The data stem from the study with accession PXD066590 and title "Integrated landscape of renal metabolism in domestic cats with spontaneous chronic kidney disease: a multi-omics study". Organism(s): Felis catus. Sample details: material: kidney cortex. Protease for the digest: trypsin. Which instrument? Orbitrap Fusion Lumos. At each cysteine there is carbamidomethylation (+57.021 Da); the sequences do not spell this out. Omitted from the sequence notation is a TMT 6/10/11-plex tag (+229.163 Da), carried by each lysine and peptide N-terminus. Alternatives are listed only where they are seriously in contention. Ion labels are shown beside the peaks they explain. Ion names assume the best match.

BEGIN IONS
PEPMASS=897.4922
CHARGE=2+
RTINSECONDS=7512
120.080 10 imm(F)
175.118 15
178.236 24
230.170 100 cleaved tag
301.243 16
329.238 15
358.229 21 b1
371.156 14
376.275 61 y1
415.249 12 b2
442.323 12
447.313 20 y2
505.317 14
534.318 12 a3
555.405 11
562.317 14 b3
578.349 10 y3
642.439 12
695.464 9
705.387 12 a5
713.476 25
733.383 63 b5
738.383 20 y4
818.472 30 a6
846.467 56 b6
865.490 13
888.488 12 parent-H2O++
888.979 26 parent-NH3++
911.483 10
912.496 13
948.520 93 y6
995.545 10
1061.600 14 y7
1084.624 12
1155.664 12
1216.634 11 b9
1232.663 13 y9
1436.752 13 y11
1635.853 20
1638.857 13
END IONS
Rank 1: QGFGNLPICMAK
Est. probability: 0.99
Alternative assignments: -
PTMs: only the fixed ones
Elemental formula: C74[13C]8H134N18[15N]2O20S2
Monoisotopic mass: 1792.9734 Da